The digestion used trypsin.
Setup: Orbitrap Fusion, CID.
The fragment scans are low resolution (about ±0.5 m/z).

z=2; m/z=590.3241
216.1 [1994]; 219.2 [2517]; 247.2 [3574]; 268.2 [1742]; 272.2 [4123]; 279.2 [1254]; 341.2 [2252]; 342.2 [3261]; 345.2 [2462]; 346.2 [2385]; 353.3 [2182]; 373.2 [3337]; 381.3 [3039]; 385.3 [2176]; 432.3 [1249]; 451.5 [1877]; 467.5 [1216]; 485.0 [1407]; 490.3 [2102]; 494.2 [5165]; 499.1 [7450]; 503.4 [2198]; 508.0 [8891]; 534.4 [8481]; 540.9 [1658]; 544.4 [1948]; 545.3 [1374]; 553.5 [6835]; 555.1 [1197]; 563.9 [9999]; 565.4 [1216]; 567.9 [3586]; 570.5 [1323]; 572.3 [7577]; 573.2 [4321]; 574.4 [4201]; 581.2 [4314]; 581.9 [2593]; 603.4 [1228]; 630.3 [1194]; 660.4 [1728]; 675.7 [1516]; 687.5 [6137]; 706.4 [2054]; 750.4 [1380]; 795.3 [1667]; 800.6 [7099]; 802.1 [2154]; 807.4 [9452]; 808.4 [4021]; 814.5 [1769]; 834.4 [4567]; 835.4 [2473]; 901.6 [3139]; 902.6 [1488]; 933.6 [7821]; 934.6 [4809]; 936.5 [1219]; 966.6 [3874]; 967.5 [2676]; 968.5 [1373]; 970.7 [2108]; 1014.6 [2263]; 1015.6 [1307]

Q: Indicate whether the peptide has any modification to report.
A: No reportable modification.

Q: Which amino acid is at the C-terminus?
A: Phenylalanine (F)

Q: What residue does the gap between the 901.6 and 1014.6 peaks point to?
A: The step is 113.0; leucine or isoleucine (L/I) has residue mass 113.1 and matches it.

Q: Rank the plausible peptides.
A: VFVKNPESLF
Match probability: 99%
Next best: none found

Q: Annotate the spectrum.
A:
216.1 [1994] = ?; 219.2 [2517] = a2; 247.2 [3574] = b2; 268.2 [1742] = ?; 272.2 [4123] = ?; 279.2 [1254] = y2; 341.2 [2252] = ?; 342.2 [3261] = ?; 345.2 [2462] = ?; 346.2 [2385] = ?; 353.3 [2182] = ?; 373.2 [3337] = ?; 381.3 [3039] = ?; 385.3 [2176] = ?; 432.3 [1249] = ?; 451.5 [1877] = ?; 467.5 [1216] = y8(2+); 485.0 [1407] = ?; 490.3 [2102] = ?; 494.2 [5165] = ?; 499.1 [7450] = ?; 503.4 [2198] = ?; 508.0 [8891] = b9(2+); 534.4 [8481] = ?; 540.9 [1658] = y9(2+); 544.4 [1948] = ?; 545.3 [1374] = ?; 553.5 [6835] = ?; 555.1 [1197] = ?; 563.9 [9999] = ?; 565.4 [1216] = ?; 567.9 [3586] = ?; 570.5 [1323] = b5-H2O; 572.3 [7577] = ?; 573.2 [4321] = ?; 574.4 [4201] = ?; 581.2 [4314] = precursor-H2O(2+); 581.9 [2593] = ?; 603.4 [1228] = ?; 630.3 [1194] = ?; 660.4 [1728] = ?; 675.7 [1516] = ?; 687.5 [6137] = ?; 706.4 [2054] = y6; 750.4 [1380] = ?; 795.3 [1667] = ?; 800.6 [7099] = ?; 802.1 [2154] = ?; 807.4 [9452] = ?; 808.4 [4021] = ?; 814.5 [1769] = b7; 834.4 [4567] = y7; 835.4 [2473] = y7 iso1; 901.6 [3139] = b8; 902.6 [1488] = b8 iso1; 933.6 [7821] = y8; 934.6 [4809] = y8 iso1; 936.5 [1219] = ?; 966.6 [3874] = ?; 967.5 [2676] = ?; 968.5 [1373] = ?; 970.7 [2108] = ?; 1014.6 [2263] = b9; 1015.6 [1307] = b9 iso1

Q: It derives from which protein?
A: Unconventional myosin-If (MYO1F, O00160), residues 674 to 683.

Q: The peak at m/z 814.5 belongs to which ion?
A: m/z 814.5 represents b7, namely the first 7 residues (VFVKNPE), charge 1+.

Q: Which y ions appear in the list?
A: y2, y6, y7, y8 and y9.